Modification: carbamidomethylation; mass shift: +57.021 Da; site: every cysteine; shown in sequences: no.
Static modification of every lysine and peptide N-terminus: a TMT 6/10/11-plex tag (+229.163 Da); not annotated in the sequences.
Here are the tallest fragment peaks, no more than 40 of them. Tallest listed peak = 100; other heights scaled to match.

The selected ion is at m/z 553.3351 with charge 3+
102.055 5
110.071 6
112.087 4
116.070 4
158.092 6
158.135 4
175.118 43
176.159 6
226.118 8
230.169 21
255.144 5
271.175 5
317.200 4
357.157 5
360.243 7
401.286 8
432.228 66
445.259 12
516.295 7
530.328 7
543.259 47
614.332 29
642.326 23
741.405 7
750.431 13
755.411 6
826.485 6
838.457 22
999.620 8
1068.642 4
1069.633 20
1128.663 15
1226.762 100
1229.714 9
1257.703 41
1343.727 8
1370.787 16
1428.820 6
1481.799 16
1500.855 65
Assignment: SDPLKEEIIR
Confidence in the match: firm, 99%
Mass error: +1.1 ppm; Backbone bonds with an ion: 7 of 9; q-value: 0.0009; Protein match: NACHT domain-containing protein (NEMVEDRAFT_v1g94204, A7RUS0); Location: 272-281; Neutral mass: 1656.983 Da; Stretches of unproven order: P3-K5
Annotated peaks:
ion	m/z
y8+	1226.762
b2+	432.228
y1+	175.118
b7+	1257.703
whole tag	230.169
b8+	1370.787
b6+	1128.663
a7+	1229.714
b5+	999.620
y3+	401.286
y4+	530.328
internal PLKEE	826.485
y1-NH3+	158.092
imm(E)	102.055
y2-NH3+	271.175
imm(R-NH3)	112.087
b1+	317.200

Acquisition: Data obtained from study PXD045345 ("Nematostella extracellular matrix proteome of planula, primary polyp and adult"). Organism(s): Nematostella vectensis. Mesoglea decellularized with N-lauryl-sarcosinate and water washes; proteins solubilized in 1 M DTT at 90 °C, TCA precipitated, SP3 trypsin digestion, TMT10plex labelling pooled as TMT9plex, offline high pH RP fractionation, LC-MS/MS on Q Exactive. enzyme=trypsin. The spectra were recorded on Q Exactive.